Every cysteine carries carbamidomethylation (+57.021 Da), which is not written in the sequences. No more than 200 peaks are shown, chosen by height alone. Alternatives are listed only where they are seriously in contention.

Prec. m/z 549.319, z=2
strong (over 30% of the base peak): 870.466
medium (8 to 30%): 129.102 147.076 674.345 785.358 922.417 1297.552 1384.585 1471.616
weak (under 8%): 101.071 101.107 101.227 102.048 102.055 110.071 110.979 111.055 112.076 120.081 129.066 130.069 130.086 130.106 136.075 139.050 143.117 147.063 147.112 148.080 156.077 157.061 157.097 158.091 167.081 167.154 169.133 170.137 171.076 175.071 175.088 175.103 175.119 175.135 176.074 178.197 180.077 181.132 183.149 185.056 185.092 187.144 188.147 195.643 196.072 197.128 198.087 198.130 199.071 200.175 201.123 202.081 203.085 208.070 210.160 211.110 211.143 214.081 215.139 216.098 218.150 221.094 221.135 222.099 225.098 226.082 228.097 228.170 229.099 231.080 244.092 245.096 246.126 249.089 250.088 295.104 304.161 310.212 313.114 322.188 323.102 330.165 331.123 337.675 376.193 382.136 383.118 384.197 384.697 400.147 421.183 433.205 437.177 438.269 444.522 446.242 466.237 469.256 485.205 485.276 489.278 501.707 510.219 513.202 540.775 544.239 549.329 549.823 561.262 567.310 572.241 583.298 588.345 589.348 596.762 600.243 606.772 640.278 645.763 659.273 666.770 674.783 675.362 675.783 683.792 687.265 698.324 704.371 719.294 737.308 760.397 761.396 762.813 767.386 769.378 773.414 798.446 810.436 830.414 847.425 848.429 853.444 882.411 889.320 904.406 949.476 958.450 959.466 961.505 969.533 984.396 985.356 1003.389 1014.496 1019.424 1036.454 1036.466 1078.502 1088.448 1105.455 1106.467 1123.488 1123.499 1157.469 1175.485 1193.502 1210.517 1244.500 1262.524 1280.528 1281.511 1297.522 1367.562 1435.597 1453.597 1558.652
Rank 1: KVPVIQEER (very strong)
Share of listed intensity explained: 34%
Backbone bonds with an ion: 8 of 8
Residues the ladder does not order: none
Peak annotations: imm(Q) at 101.071, a1 at 101.107, imm(E) at 102.055, y1-NH3 at 158.091, y1 at 175.119, a2 at 200.175, b2-H2O at 210.160, b2-NH3 at 211.143, b2 at 228.170, y2 at 304.161, internal-PVI at 310.212, y5²⁺ at 337.675, y3 at 433.205, internal-PVIQ at 438.269, y8²⁺ at 485.276, y4-NH3 at 544.239, y4 at 561.262, internal-PVIQE at 567.310, y5 at 674.345, y6 at 773.414, y7-NH3 at 853.444, y7 at 870.466, y8 at 969.533
Apparently also in the isolation window: SSSSSSSNHSDNFFR [z=3] - b2 at 175.071, y2 at 322.188, y3 at 469.256, y4 at 583.298, y5 at 698.324, y6 at 785.358, y7 at 922.417, y8 at 1036.454, y9 at 1123.488, y10 at 1210.517, y11 at 1297.552, y12 at 1384.585, y13 at 1471.616, y14 at 1558.652

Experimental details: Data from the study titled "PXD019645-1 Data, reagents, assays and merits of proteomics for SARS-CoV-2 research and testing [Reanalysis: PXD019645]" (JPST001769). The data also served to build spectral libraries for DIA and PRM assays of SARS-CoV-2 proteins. Peptides were generated by digestion with trypsin. Spectrometer: Orbitrap Fusion Lumos.